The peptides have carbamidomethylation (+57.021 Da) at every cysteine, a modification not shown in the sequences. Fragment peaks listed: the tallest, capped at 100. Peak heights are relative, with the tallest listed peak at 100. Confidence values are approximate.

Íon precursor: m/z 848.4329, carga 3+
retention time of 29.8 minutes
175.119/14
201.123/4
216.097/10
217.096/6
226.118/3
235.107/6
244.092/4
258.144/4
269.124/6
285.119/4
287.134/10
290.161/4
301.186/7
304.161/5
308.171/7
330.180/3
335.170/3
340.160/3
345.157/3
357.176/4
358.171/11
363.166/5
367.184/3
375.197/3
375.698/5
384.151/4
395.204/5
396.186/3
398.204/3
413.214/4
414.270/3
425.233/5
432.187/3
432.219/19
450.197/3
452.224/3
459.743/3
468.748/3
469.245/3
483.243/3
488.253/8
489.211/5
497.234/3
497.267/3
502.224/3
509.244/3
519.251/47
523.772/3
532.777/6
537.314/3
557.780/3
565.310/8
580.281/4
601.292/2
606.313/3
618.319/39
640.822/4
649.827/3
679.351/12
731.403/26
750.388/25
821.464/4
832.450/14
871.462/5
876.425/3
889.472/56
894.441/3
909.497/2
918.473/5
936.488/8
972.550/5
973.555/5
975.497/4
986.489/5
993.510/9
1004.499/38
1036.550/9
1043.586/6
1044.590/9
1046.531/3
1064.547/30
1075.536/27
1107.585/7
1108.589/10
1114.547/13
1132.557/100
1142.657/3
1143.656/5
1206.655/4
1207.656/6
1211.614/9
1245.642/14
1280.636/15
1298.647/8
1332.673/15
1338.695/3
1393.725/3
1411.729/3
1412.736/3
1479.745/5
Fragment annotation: 175.119 (y1 +R) | 304.161 (y2 +E) | 375.197 (y3 +A) | 432.219 (y4 +G) | 519.251 (y5 +S) | 618.319 (y6 +V) | 731.403 (y7 +L) | 832.450 (y8 +T) | 889.472 (y9 +G) | 1004.499 (y10 +D) | 1075.536 (y11 +A) | 1132.557 (y12 +G) | 1245.642 (y13 +I) | 1332.673 (y14 +S) | 1479.745 (y15 +F) | 1046.531 (y22++) | 308.171 (b3 +GIH) | 395.204 (b4 +S) | 452.224 (b5 +G) | 565.310 (b6 +L) | 679.351 (b7 +N) | 750.388 (b8 +A) | 375.698 (b8++) | 425.233 (b9++ +V) | 936.488 (b10 +S) | 468.748 (b10++) | 993.510 (b11 +G) | 1064.547 (b12 +A) | 532.777 (b12++) | 1211.614 (b13 +F) | 606.313 (b13++) | 1298.647 (b14 +S) | 649.827 (b14++) | 1411.729 (b15 +I) | 287.134 (y2-NH3) | 358.171 (y3-NH3) | 502.224 (y5-NH3) | 601.292 (y6-NH3) | 871.462 (y9-H2O) | 986.489 (y10-H2O) | 1114.547 (y12-H2O) | 557.780 (y12-H2O++) | 290.161 (b3-H2O) | 367.184 (b8-NH3++) | 918.473 (b10-H2O) | 459.743 (b10-H2O++) | 975.497 (b11-H2O) | 488.253 (b11-H2O++) | 523.772 (b12-H2O++) | 1280.636 (b14-H2O) | 640.822 (b14-H2O++) | 1393.725 (b15-H2O) | 537.314 (a6) | 201.123 (int SI) | 216.097 (int SGA) | 217.096 (int FS-H2O) | 235.107 (int FS) | 244.092 (int GAD) | 258.144 (int SGL) | 357.176 (int IGAD) | 363.166 (int SGAF) | 469.245 (b10++ isotope) | 1412.736 (b15 isotope)
Putative peptide: GIHSGLNAVSGAFSIGADGTLVSGAER
ID confidence: high, 99%
Modified residues: none
Chemical formula: C108H175N33O38
Theoretical neutral mass: 2542.2776 Da
Mass error: -0.3 ppm
Intensity explained: 82%
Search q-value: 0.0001
Protein match: TldD/PmbA family (COPRO5265_1275, B5Y9Y1)
Protein positions: 358-384
Taxon: Coprothermobacter proteolyticus
Neutral mass: 2542.277 Da
Residues the ladder does not order: G1-H3
Apparently also in the isolation window: ASQAMVAGASFM[+15.9949]LLGPK [z=2] - 301.186 (y3) | 414.270 (y4) | 489.211 (b5) | 1036.550 (y10) | 1107.585 (y11) | 1206.655 (y12)

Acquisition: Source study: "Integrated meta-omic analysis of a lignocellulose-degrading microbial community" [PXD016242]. Sample conditions: organism: SEM1b microbial consortium (Ruminiclostridium thermocellum, Coprothermobacter proteolyticus, Methanothermobacter thermautotrophicus and others); material: cells from culture; medium: spruce cellulose medium; time: 18 h. Enzyme used for proteolysis: trypsin. Fragment spectra were generated by HCD and measured on Q Exactive.